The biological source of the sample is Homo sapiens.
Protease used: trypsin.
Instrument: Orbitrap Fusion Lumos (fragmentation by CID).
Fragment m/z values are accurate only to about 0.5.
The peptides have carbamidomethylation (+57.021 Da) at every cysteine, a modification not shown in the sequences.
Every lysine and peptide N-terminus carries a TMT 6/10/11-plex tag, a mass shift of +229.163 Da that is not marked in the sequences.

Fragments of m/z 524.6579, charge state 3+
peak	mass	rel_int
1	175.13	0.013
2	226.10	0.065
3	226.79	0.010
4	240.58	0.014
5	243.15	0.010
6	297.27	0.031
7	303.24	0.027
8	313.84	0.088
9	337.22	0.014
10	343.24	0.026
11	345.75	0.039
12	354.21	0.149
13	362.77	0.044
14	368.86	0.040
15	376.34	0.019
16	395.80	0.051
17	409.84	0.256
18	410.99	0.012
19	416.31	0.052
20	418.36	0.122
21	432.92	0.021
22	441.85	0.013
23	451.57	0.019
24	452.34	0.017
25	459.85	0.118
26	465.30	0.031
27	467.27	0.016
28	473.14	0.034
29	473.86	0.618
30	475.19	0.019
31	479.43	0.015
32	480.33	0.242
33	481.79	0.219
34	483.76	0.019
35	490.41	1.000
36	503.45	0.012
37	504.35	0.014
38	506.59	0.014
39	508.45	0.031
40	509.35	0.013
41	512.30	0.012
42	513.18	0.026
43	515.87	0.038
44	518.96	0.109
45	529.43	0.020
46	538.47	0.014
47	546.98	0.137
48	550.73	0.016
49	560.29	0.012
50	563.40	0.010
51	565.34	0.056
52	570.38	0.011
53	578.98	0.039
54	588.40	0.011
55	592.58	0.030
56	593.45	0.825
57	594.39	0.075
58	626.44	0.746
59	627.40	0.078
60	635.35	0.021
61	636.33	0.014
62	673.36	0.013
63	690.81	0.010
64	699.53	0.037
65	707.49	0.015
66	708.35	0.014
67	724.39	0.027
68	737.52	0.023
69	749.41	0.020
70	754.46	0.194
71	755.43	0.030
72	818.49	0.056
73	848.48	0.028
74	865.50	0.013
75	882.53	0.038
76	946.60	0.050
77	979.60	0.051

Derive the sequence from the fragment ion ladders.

Precursor m/z 524.6579, charge 3+, neutral mass 1570.952 Da.

y ions, from the C-terminus, starting at water plus a proton (19.018):
y2 303.24: +284.22 = a mass that would fit F + H, or H + M(+15.99), or Q + R
y3 416.31: +113.07 = L/I
y5 626.44: +210.13 = a mass that would fit L/I + P
y6 754.46: +128.02 = Q
y7 882.53: +128.07 = Q
y8 979.60: +97.07 = P
What is left from the last y ion to MH+: 592.36 = a stretch of undetermined residues

b ladder, read from the N-terminal end, beginning with a proton (1.007):
b1 343.24: +342.23 = L/I with the terminal +229.16
b2 480.33: +137.09 = H
b3 593.45: +113.12 = L/I
b5 818.49: +225.04 = a mass that would fit P + Q
b6 946.60: +128.11 = Q

What the steps support is LHLPQQ{210.13}L{284.22}; they leave the rest open. Read L as L or I.

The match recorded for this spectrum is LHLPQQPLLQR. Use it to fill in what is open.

210.13: PL, 210.137 by calculation
284.22: QR, 284.160 by calculation
The whole peptide comes to 1570.951 Da, against 1570.952 measured.

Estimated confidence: firm, 99%
Peak identities:
- 490.41: y8^2
- 593.45: b3
- 626.44: y5
- 473.86: b6^2
- 409.84: b5^2
- 480.33: b2
- 754.46: y6
- 546.98: y9^2
- 518.96: parent-H2O^3
- 313.84: y5^2
- 627.40: y5+i
- 594.39: b3+i
- 818.49: b5
- 565.34: a3
- 416.31: y3
- 979.60: y8
- 946.60: b6
- 345.75: b4^2
- 578.98: b8^2
- 882.53: y7
- 699.53: b10^2
- 297.27: b3^2
- 755.43: y6+i
- 303.24: y2
- 343.24: b1
- 635.35: b9^2